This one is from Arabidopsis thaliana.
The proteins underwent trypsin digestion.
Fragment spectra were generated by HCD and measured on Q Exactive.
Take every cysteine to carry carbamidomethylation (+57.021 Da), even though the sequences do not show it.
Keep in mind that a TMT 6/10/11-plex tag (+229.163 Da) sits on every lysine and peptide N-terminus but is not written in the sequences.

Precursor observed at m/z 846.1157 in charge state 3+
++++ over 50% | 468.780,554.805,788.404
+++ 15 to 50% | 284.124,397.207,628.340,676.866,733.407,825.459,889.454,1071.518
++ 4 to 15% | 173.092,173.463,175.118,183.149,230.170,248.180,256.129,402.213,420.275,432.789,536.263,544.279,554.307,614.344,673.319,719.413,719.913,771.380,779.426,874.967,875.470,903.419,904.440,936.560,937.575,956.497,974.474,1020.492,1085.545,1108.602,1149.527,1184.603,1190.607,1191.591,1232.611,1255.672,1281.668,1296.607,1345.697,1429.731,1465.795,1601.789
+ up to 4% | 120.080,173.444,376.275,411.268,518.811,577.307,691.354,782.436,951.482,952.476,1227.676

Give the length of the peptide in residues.
The peptide has 19 residues.

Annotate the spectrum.
y1 (175.118), y5 (577.307), y6 (691.354), y7 (788.404), y9 (974.474), y10 (1071.518), y10++ (536.263), y11 (1184.603), y12 (1281.668), b3++ (411.268), b4 (936.560), b4++ (468.780), b6 (1108.602), b6++ (554.805), b7 (1255.672), b7++ (628.340), b8++ (676.866), b9 (1465.795), b9++ (733.407), b12++ (874.967), y3-NH3 (402.213), y7-NH3 (771.380), a7 (1227.676), internal SAP (256.129), internal PAD (284.124), internal LPAD (397.207), immonium F (120.080), intact tag (230.170), b12++ isotope (875.470)

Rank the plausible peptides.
{"KFSN(+0.98)GDFPLPADPNSAPFR": 0.99}

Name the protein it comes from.
UDP-glycosyltransferase 74B1 (UGT74B1, O48676), residues 146 to 164.